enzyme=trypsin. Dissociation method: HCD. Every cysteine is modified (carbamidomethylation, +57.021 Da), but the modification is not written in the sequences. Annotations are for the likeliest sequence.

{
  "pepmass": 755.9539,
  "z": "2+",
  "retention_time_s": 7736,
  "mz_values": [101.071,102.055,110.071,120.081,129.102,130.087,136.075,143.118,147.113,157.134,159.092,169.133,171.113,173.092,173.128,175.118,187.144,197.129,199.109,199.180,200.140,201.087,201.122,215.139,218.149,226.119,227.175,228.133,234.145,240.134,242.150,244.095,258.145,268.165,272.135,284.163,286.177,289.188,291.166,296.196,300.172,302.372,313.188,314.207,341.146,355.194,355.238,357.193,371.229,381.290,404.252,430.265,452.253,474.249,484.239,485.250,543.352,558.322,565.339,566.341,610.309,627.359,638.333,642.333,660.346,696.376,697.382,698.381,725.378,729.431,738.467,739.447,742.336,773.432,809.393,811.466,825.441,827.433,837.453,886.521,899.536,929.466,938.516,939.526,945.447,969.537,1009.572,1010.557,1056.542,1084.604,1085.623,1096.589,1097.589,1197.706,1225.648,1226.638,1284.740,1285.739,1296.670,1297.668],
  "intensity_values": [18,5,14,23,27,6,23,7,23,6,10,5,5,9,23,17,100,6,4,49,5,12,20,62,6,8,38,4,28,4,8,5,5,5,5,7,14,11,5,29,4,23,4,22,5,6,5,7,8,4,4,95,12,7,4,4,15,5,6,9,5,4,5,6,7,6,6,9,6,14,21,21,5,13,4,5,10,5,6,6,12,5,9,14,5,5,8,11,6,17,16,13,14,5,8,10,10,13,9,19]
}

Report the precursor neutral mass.
Applying (m/z − 1.00728) × 2 yields 1509.893 Da.

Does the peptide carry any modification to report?
None to report.

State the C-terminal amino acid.
Lysine, written K.

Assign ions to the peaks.
147.113 → y1 +K
234.145 → y2 +S
430.265 → y4 +PV
543.352 → y5 +L
729.431 → y6 +W
899.536 → y8 +GL
1084.604 → y10 +GQ
1197.706 → y11 +L
1284.740 → y12 +S
227.175 → b2 +IL
314.207 → b3 +S
129.102 → y1-18
130.087 → y1-17
1009.572 → y9-18
1010.557 → y9-17
296.196 → b3-18
199.180 → a2
240.134 → internal SLG-18
258.145 → internal SLG
284.163 → internal PVS
357.193 → internal GLW
371.229 → internal LSLG
485.250 → internal QGLW
101.071 → imm. Q
159.092 → imm. W
1085.623 → y10 isotope
1285.739 → y12 isotope

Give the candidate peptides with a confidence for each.
ILSLGQGLWLPVSK
Probability: 99%
Other candidates: none close
Likely interfering peptide: TLAESALQMLYAAK (2+), giving b2 215.139, y2 218.149, b3 286.177, y3 289.188, y4 452.253, y5 565.339, y6 696.376